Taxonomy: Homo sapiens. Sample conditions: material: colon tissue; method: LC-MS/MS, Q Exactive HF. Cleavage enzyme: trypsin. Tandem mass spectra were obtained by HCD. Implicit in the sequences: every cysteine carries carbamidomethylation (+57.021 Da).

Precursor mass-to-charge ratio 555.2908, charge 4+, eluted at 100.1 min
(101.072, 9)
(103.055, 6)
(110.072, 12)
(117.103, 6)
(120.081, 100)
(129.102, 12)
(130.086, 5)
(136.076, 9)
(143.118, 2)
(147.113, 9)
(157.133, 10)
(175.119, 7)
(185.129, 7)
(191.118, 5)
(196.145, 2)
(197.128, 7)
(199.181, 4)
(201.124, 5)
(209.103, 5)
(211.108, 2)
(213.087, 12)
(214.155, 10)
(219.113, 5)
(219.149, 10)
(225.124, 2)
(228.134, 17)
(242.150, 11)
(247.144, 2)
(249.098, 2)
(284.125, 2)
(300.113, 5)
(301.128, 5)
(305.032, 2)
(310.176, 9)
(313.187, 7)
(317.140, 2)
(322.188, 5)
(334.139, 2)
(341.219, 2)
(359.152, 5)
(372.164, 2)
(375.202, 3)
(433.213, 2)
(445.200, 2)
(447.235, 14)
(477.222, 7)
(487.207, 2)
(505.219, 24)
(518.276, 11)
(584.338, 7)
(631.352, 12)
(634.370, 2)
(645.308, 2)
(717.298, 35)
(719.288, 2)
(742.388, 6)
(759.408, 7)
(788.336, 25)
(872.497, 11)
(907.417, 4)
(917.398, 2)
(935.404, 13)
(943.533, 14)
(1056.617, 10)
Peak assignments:
  147.113 y1
  310.176 y2
  447.235 y3
  518.276 y4
  631.352 y5
  759.408 y6
  872.497 y7
  943.533 y8
  1056.617 y9
  317.140 b2
  505.219 b4
  717.298 b6
  359.152 b6(2+)
  788.336 b7
  935.404 b8
  129.102 y1-H2O
  130.086 y1-NH3
  742.388 y6-NH3
  300.113 b2-NH3
  487.207 b4-H2O
  917.398 b8-H2O
  477.222 a4
  157.133 internal LA-CO
  185.129 internal LA
  191.118 internal AF-CO
  209.103 internal AH
  213.087 internal PD
  214.155 internal QL-CO
  219.113 internal AF
  219.149 internal FV-CO
  228.134 internal VQ
  242.150 internal QL
  247.144 internal FV
  284.125 internal PDA
  301.128 internal HY
  313.187 internal QLA
  322.188 internal LAH
  334.139 internal DAF
  341.219 internal VQL
  372.164 internal AHY
  375.202 internal FVQ
  101.072 Imm-Q
  110.072 Imm-H
  120.081 Imm-F
  136.076 Imm-Y
Match: CRTSPDAFVQLALQLAHYK
Posterior probability: 99%
Modifications: only the fixed ones; Calculated mass: 2217.1365 Da; Precursor mass error: -1.1 ppm; Species: Homo sapiens; Order taken from the database: C1-R2, T3-S4, P5-D6, V9-Q10